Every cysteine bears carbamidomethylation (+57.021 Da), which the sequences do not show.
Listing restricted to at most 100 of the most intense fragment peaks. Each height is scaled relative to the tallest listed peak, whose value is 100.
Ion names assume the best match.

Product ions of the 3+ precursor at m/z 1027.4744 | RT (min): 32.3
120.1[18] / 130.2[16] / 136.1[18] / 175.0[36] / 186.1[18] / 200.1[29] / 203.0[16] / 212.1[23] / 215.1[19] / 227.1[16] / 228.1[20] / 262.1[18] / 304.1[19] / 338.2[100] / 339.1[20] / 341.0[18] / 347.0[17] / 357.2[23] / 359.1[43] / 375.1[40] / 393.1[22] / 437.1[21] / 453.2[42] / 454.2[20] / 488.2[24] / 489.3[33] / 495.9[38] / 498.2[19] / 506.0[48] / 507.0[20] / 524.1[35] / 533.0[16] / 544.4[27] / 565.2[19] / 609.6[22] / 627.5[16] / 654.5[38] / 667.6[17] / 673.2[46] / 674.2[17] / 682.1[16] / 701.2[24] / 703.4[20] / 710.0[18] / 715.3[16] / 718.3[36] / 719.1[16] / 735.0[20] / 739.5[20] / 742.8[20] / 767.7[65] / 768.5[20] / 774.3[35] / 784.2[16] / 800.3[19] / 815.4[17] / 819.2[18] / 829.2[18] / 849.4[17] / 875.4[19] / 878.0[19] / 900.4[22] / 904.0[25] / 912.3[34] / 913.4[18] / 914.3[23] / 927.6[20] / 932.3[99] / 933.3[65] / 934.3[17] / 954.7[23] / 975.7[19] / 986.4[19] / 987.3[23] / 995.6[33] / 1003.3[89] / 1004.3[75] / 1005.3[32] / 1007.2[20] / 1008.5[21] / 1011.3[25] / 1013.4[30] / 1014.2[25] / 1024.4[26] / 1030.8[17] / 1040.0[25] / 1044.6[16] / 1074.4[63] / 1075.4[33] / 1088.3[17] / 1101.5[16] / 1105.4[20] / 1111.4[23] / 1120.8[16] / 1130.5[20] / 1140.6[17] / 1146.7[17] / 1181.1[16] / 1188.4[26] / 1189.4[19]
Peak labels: 175.0: y1 +R | 338.2: y2 +Y | 453.2: y3 +D | 673.2: y5 +GY | 774.3: y6 +T | 932.3: y8 +GT | 1003.3: y9 +A | 1074.4: y10 +A | 1188.4: y11 +N | 203.0: b2 +MA | 524.1: b5 +SSF | 1105.4: b11 | 767.7: b15(2+) | 359.1: b4-H2O | 1088.3: b11-NH3 | 262.1: a3 | 875.4: y7 or a9 | 986.4: b10-H2O or y9-NH3 | 120.1: immonium F | 136.1: immonium Y | 674.2: y5 13C | 933.3: y8 13C | 1075.4: y10 13C | 1189.4: y11 13C
Potential peptides: {"MASSFPNPATTMAQVVATSNAAGTTGYDYR": "99%"}
Mods: none | Chemical formula: C131H202N36O46S2 | Calculated monoisotopic mass: 3079.4015 Da | Explained intensity: 36% | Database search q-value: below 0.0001

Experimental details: The study covers Drosophila melanogaster and Homo sapiens. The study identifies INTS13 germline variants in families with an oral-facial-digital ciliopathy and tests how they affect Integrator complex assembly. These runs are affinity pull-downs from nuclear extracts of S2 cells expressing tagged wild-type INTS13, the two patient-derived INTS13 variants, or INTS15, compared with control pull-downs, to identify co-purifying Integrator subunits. Nuclear extracts, anti-FLAG agarose immunoprecipitation, S-Trap digestion with trypsin; nanoLC-MS/MS on C18 PepMap column, Orbitrap Fusion, positive mode top-speed DDA with ion-trap CID MS/MS, label free. Sample details: strain: S2. The protease here was trypsin. Acquisition instrument: Orbitrap Fusion. Fragment m/z values are accurate only to about 0.5.